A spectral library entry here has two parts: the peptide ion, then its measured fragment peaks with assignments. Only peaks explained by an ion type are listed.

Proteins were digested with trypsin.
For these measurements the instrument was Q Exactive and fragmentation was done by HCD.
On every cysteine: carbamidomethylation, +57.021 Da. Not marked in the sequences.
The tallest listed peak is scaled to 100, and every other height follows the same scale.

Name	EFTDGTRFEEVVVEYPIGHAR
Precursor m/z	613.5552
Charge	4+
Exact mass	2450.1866
mz	relative abundance	annotation
183.149	14	int PI-CO
195.088	5	int GH
199.144	9	int VV
201.124	9	int EV-CO
211.145	4	int PI
229.119	13	int EV
246.157	5	y2
249.124	27	a2
259.110	8	b2-H2O
277.119	4	b2
325.691	25	y6(2+)
328.187	4	int EVV
360.156	4	b3-H2O
383.217	4	y3
407.222	7	y7(2+)
423.210	5	y4-NH3
440.237	40	y4
476.262	4	int PIGHA
553.321	24	y5
633.350	9	y6-NH3
650.374	100	y6
789.349	7	b7-H2O
807.366	4	b7
813.439	30	y7
924.464	5	y8-H2O
942.481	26	y8
1041.552	13	y9
1065.464	5	b9-H2O
1194.510	19	b10-H2O
1212.515	4	b10
1293.568	5	b11-H2O
1311.590	3	b11
//
Conf.: 0.99